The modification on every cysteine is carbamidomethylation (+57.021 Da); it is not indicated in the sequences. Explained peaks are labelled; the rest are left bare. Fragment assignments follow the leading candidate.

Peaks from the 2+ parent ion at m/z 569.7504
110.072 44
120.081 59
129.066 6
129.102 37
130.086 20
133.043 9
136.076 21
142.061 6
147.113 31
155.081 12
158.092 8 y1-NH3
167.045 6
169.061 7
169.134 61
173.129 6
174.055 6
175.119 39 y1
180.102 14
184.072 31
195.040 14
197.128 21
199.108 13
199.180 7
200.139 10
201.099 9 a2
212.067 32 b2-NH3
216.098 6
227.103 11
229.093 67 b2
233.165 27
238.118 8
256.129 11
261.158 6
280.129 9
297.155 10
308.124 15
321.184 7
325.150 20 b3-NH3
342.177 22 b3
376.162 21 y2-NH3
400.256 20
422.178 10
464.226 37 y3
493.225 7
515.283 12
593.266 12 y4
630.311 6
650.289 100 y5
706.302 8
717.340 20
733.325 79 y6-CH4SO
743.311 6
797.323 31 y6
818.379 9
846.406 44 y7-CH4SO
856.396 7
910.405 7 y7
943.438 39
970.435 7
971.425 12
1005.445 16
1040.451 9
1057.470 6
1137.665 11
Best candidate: NNLM(ox)GEAW(diox)R
Confidence: 90%
Chemical formula: C46H71N15O17S | Calculated mass: 1137.4873 Da | Precursor error: -0.9 ppm | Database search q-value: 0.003 | Source protein: Egalitarian protein homolog (LOC118275159, A0A2H1W5M0) | Protein's organism: Spodoptera frugiperda | Precursor neutral mass: 1137.486 Da | Order not shown by the fragments: A7-W8

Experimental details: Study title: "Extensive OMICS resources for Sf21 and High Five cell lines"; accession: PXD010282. Organisms in this study: Spodoptera frugiperda and Trichoplusia ni. Recorded for this sample: strain: Sf21; material: cells; extract: tryptic peptides, high pH reversed-phase prefractionated; method: MaxQuant Andromeda peak list, HCD FTMS. Protein cleavage by trypsin. Note that fragments of known charge are reported as if singly charged.